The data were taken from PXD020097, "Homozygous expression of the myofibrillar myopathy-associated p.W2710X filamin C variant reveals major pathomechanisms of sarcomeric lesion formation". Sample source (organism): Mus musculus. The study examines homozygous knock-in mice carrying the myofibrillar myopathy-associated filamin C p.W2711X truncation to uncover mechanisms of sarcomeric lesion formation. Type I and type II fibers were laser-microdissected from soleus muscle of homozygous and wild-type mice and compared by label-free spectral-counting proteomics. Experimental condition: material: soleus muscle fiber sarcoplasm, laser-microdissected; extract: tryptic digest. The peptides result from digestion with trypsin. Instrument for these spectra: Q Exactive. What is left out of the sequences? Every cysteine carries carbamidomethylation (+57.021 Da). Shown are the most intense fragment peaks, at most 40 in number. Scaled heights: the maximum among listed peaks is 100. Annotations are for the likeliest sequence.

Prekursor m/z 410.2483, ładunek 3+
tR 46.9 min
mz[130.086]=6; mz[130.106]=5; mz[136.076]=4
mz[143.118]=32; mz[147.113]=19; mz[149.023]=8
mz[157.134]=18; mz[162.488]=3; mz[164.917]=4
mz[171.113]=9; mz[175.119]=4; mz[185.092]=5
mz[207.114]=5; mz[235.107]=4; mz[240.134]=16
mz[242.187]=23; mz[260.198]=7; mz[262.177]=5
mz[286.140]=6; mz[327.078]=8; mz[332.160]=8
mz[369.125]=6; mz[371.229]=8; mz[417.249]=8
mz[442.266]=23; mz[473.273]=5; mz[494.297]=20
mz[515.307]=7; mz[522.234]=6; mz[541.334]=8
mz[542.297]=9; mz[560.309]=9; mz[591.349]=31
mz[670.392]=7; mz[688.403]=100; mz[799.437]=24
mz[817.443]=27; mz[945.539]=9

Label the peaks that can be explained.
147.113,y1
260.198,y2
494.297,y4
591.349,y5
688.403,y6
817.443,y7
945.539,y8
473.273,y8 2+
171.113,b2
541.334,b5
130.086,y1-NH3
242.187,y2-H2O
670.392,y6-H2O
799.437,y7-H2O
143.118,a2
185.092,internal PS
207.114,internal SF-CO
235.107,internal SF
332.160,internal PSF
371.229,internal LKE
442.266,internal ALKE
542.297,internal PPSFI

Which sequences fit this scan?
* VALKEPPSFIK	99%

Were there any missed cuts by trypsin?
The count is 1, after K4.

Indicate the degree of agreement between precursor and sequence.
Calculated m/z: 410.2482; error: +0.3 ppm.